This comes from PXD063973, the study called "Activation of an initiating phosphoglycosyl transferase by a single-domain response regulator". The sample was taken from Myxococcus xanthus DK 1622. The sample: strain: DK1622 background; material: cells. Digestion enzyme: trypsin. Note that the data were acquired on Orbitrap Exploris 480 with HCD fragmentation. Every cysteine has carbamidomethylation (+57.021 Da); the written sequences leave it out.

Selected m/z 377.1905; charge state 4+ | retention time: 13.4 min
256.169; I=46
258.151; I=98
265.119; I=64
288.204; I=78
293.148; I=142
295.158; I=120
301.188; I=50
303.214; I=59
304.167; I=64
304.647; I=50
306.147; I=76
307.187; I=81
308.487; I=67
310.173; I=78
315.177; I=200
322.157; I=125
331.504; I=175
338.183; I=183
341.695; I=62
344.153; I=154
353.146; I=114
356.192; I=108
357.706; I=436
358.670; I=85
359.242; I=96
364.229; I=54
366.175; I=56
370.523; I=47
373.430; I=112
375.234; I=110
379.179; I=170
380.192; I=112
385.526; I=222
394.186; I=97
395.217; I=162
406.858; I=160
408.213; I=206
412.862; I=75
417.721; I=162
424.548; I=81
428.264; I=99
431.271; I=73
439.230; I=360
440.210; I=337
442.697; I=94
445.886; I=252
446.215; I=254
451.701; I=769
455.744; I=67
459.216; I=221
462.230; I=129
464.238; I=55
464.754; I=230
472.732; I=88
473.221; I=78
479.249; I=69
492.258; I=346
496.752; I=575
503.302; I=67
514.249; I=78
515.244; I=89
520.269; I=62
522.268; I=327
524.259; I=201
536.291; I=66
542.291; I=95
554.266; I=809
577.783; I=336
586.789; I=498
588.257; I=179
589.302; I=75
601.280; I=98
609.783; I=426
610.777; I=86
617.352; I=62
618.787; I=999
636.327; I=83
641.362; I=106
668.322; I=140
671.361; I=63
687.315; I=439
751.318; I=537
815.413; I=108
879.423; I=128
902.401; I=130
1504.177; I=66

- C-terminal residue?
  R, arginine.

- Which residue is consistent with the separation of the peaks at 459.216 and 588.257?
  Observed 129.041, residue mass 129.043, matched to glutamate (E).

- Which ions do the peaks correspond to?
  322.157 -> y2; 459.216 -> y3; 588.257 -> y4; 751.318 -> y5; 879.423 -> y6; 440.210 -> y6^2+; 496.752 -> y7^2+; 331.504 -> y7^3+; 554.266 -> y8^2+; 618.787 -> y9^2+; 412.862 -> y9^3+; 668.322 -> y10^2+; 445.886 -> y10^3+; 514.249 -> b5; 395.217 -> y3-64; 524.259 -> y4-64; 815.413 -> y6-64; 408.213 -> y6-64^2+; 464.754 -> y7-64^2+; 522.268 -> y8-64^2+; 586.789 -> y9-64^2+; 609.783 -> y9-18^2+; 636.327 -> y10-64^2+

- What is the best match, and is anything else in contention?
  - AVVEDLKYEHM[+15.9949]R: 99%

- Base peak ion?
  That peak, m/z 618.787, is y9^2+: the last 9 residues (EDLKYEHMR), charge 2+.

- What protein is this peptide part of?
  Polyribonucleotide nucleotidyltransferase (pnp, Q1DAM1), residues 296 to 307.

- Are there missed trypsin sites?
  The count is 1, after K7.

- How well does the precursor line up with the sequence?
  Calculated m/z 377.1909 implies an error of -1.0 ppm.